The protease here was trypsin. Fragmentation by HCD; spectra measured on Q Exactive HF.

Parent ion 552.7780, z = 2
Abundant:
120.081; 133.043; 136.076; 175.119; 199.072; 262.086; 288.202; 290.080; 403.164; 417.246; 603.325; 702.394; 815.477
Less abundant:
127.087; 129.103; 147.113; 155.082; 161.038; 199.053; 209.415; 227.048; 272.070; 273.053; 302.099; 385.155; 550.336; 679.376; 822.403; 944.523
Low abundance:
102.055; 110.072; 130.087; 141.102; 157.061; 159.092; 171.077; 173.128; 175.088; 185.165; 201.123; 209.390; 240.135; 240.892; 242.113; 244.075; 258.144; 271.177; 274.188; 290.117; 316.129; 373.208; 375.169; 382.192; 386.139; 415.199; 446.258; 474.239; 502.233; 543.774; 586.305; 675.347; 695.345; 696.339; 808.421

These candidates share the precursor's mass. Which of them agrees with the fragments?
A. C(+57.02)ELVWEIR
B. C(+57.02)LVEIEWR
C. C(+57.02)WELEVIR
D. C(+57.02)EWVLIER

A, which is C(+57.02)ELVWEIR. The counts of b and y ions that match are 10 for A, 4 for B, 3 for C and 5 for D.

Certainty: 0.99
Identified fragments:
175.12  y1
288.20  y2
417.25  y3
603.33  y4
702.39  y5
815.48  y6
944.52  y7
290.08  b2
403.16  b3
502.23  b4
271.18  y2-NH3
272.07  b2-H2O
385.16  b3-H2O
133.04  a1
262.09  a2
375.17  a3
474.24  a4
543.77  precursor-H2O 2+
316.13  internal WE
415.20  internal VWE
102.06  imm E
159.09  imm W